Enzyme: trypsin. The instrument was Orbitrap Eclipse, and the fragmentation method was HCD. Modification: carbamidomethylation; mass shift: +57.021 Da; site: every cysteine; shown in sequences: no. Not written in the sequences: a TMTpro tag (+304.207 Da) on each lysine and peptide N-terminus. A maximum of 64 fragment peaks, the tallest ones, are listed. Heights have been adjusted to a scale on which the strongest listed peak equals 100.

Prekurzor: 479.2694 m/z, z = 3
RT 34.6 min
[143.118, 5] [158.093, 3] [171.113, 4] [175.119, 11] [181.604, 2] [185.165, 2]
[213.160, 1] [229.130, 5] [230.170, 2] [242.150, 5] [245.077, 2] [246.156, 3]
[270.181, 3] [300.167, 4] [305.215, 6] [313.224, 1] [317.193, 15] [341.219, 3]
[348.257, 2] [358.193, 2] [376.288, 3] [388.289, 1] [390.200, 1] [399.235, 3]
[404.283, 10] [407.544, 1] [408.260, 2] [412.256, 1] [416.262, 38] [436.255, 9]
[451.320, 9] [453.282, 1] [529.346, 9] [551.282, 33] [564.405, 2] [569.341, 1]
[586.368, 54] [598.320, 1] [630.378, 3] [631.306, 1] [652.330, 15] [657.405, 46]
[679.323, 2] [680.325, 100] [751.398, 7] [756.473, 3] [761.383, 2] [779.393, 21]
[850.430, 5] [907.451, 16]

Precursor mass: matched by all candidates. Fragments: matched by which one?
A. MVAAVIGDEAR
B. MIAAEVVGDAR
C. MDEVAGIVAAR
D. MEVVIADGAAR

Best fit: C
Matched b and y ions per candidate: 3 for A, 3 for B, 14 for C and 4 for D.

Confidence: 99%
Fragment ions:
143.118 → internal VA-CO
158.093 → y(1)-NH3
171.113 → internal VA
175.119 → y(1)
185.165 → internal IV-CO
213.160 → internal IV
229.130 → y(2)-NH3
242.150 → internal AGI
245.077 → internal DE
246.156 → y(2)
270.181 → internal GIV
300.167 → y(3)-NH3
305.215 → cleaved tag
317.193 → y(3)
341.219 → internal VAGI
399.235 → y(4)-NH3
408.260 → a(1)
416.262 → y(4)
436.255 → b(1)
529.346 → y(5)
551.282 → b(2)
569.341 → y(6)-NH3
586.368 → y(6)
652.330 → a(3)
657.405 → y(7)
680.325 → b(3)
751.398 → a(4)
756.473 → y(8)
761.383 → b(4)-H2O
779.393 → b(4)
850.430 → b(5)
907.451 → b(6)